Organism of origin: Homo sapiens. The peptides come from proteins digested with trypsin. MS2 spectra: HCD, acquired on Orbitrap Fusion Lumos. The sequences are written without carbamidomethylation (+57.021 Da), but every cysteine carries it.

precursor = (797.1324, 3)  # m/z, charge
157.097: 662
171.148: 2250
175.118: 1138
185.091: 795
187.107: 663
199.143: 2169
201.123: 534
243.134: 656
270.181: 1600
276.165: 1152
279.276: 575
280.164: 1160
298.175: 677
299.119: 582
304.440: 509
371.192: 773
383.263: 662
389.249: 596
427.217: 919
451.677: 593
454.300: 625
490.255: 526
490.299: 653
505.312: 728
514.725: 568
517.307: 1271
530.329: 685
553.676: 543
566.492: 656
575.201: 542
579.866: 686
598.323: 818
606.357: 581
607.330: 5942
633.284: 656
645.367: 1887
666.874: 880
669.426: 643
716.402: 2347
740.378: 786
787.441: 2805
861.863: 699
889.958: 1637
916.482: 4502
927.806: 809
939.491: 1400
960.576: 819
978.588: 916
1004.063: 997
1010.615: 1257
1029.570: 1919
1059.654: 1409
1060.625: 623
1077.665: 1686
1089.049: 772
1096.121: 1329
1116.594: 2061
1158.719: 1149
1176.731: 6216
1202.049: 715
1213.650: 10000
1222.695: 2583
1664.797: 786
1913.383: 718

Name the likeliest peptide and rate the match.
VVALASKPLPTVPSLEAAQQLTR
Match confidence: confident

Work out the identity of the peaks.
ion	m/z
y11	1213.650
b12	1176.731
y11++	607.330
y8	916.482
y7	787.441
y6	716.402
a2	171.148
b2	199.143
y10	1116.594
y9	1029.570
y5	645.367
b11	1077.665
b3	270.181
b11-H2O	1059.654
y21++	1096.121
y4	517.307
PTV-H2O internal	280.164
y2	276.165
b12-H2O	1158.719
y1	175.118
y19++	1004.063
PSLE internal	427.217
y11-H2O++	598.323
PS internal	185.091
b12-H2O++	579.866
b11-H2O++	530.329
PTV internal	298.175
PS-CO internal	157.097
b4	383.263
LE internal	243.134
b7	669.426
b5	454.300
y3	389.249
TV internal	201.123